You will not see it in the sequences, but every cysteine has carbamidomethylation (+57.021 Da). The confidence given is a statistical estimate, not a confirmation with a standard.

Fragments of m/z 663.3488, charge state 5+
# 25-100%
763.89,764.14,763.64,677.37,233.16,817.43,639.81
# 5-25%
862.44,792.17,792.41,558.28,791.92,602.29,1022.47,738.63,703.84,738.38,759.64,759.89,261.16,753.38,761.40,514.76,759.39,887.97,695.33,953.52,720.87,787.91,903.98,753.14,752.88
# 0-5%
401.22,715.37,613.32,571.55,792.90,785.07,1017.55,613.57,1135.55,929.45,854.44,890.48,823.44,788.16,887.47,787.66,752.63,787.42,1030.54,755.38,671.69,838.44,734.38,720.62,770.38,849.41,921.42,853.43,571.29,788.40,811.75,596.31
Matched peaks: 401.22: y3 +PER | 514.76: y9^2+ | 558.28: y10^2+ +S | 639.81: y11^2+ +Y | 703.84: y12^2+ +Q | 753.38: y13^2+ +V | 838.44: y15^2+ +AV | 887.97: y16^2+ +V | 677.37: y18^3+ +VR | 761.40: y20^3+ +HD | 785.07: y21^3+ +A | 817.43: y22^3+ +P | 261.16: b2 +FL | 862.44: b8 | 1030.54: b10 +PA | 854.44: b16^2+ | 903.98: b17^2+ +V | 953.52: b18^2+ +V | 1017.55: b19^2+ +Q | 853.43: y7-17 | 695.33: y12-17^2+ | 233.16: a2
Interpretation: FLTAGRTDPAHDVRVAVVQYSGTGQQRPER at M+1, high, 90%
Mods: none
Chemical formula: C142H227N47O45
Monoisotopic mass: 3310.6919 Da
Share of listed intensity explained: 37%
Backbone bonds with an ion: 14 of 29
Species: Homo sapiens
Neutral mass: 3311.708 Da (M+1 peak)

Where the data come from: Origin (species): Homo sapiens. Sample details: strain: primary adipose-derived stem cells; medium: StemPro E8 serum- and albumin-free medium; time: 24 h preconditioning; method: nanoUPLC C18 reversed phase, Q Exactive Plus, positive mode, label-free. Enzyme: trypsin. Fragmentation: HCD.